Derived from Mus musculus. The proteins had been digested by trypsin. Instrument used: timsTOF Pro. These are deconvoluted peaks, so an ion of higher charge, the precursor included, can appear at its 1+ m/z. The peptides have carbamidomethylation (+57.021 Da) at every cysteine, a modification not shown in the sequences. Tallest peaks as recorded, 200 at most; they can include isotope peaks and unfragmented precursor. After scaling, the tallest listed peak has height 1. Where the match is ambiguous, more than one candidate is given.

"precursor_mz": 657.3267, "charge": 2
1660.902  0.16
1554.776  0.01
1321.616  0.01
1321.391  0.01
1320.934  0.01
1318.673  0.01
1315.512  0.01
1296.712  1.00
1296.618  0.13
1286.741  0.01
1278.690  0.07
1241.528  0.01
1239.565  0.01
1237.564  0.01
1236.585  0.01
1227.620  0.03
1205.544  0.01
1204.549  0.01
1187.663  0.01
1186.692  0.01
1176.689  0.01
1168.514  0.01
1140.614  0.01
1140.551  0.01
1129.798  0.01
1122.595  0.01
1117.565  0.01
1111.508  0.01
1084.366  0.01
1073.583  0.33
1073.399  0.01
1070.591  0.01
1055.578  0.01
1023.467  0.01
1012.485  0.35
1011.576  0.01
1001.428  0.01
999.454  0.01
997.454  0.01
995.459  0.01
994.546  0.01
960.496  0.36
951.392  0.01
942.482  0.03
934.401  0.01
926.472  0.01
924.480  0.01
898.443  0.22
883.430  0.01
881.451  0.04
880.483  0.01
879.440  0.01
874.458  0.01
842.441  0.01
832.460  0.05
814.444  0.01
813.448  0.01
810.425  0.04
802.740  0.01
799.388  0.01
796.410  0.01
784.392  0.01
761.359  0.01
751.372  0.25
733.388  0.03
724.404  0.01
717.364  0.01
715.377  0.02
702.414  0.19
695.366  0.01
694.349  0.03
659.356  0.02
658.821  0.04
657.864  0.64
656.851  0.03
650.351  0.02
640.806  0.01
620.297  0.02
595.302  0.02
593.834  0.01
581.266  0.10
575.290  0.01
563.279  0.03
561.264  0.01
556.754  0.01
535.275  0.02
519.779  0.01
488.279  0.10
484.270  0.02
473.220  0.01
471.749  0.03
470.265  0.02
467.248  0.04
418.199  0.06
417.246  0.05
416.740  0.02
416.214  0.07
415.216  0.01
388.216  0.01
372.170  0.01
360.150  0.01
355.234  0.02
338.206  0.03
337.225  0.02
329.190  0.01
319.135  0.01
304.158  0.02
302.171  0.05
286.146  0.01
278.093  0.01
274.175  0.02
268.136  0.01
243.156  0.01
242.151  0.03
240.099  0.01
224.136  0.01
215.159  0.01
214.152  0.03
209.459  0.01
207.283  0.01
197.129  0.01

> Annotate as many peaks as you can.
y2 at 304.158; y3 at 418.199; y4 at 581.266; y5 at 694.349; y6 at 751.372; y7 at 898.443; y8 at 1012.485; b2 at 302.171; b3 at 416.214; b4 at 563.279; b5 at 620.297; b6 at 733.388; y2-H2O at 286.146; y8-NH3 at 995.459; b6-H2O at 715.377; b9-H2O 2+ at 561.264; a2 at 274.175; a3 at 388.216

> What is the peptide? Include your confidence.
SK[hydroxyisobutyryl]NFGLYNER
Est. probability: 0.90
Alternatives: -

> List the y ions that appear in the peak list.
y2, y3, y4, y5, y6, y7 and y8.

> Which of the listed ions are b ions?
b2, b3, b4, b5 and b6.

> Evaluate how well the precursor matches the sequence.
Theory gives m/z 657.3279; the error is then -1.8 ppm.

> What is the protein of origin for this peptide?
Aspartate aminotransferase, cytoplasmic (Got1, P05201), residues 258 to 267.